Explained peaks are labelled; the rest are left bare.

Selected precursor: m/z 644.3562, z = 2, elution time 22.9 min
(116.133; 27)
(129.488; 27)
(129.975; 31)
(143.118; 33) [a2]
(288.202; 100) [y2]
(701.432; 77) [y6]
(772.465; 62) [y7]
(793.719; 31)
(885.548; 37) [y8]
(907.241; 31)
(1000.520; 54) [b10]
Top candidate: AVCELAGIKDIR
Probability correct: 90%
PTMs: none
Theoretical neutral mass: 1286.7017 Da
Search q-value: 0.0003
Source protein: Small ribosomal subunit protein uS5 (rpsE, A0A4P9CAI4)
Organism: Eubacterium maltosivorans

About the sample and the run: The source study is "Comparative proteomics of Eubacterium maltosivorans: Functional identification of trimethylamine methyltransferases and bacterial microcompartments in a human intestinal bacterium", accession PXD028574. The analysed material came from Eubacterium maltosivorans. Eubacterium maltosivorans, a human gut bacterium, was grown on different quaternary amines (carnitine, choline, betaine) and a further condition to identify proteins such as trimethylamine methyltransferases and bacterial microcompartment proteins involved in their degradation. Each condition was done in two biological replicates and analysed by shotgun proteomics. Recorded for this sample: material: cells; medium: basal medium with 2.5 g/L peptone and 2.5 g/L yeast extract; treatment: carnitine; dose: 20 mM; time: late exponential phase. Peptides were generated by digestion with trypsin. Acquisition: HCD on Orbitrap Exploris 480.